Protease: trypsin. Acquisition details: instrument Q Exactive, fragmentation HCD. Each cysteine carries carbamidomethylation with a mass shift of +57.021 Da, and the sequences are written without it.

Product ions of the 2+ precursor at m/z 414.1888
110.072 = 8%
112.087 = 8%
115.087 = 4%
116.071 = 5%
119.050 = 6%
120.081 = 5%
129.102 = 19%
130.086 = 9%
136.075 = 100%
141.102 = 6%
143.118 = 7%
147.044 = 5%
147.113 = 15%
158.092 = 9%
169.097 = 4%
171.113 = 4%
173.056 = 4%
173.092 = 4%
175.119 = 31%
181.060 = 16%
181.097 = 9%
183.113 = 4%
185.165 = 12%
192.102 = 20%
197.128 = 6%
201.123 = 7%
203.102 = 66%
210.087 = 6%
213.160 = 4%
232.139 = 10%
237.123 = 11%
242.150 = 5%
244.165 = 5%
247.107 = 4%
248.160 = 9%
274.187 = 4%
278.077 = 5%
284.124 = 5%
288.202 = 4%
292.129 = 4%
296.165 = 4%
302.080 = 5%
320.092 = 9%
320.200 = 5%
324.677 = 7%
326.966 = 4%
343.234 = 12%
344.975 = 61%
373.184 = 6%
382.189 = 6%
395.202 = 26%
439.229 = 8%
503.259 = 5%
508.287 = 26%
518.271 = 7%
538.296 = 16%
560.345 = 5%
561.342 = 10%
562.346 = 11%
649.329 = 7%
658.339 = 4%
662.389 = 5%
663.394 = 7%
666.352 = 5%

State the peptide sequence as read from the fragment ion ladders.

The precursor has m/z 414.1888 and charge 2+, which gives a neutral mass of 826.363 Da.

y ladder from the C-terminus, baseline water + proton = 19.018:
y1 175.119: +156.101 = R
y2 232.139: +57.020 = G
y3 395.202: +163.063 = Y
y4 508.287: +113.085 = L/I
Subtracting the last y ion from MH+: 319.08 = a stretch of undetermined residues

b-ion ladder, read starting at the N-terminus, from a single proton (1.007):
b2 173.056: +172.049 = a gap, perhaps D + G
b3 320.092: +147.036 = M(+15.99)

Putting the steps together: [172.049 Da]M(ox)LYGR. This is not a full sequence. Any L could be I.

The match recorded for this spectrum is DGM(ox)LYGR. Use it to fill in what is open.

Gap 172.049 -> DG (172.048)
The whole peptide comes to 826.364 Da, against 826.363 measured.

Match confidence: almost certain
Marked peaks:
* 175.119 = y1
* 232.139 = y2
* 395.202 = y3
* 508.287 = y4
* 173.056 = b2
* 320.092 = b3
* 158.092 = y1-NH3
* 302.080 = b3-H2O
* 382.189 = prec-CH4SO^2
* 112.087 = imm R-NH3
* 136.075 = imm Y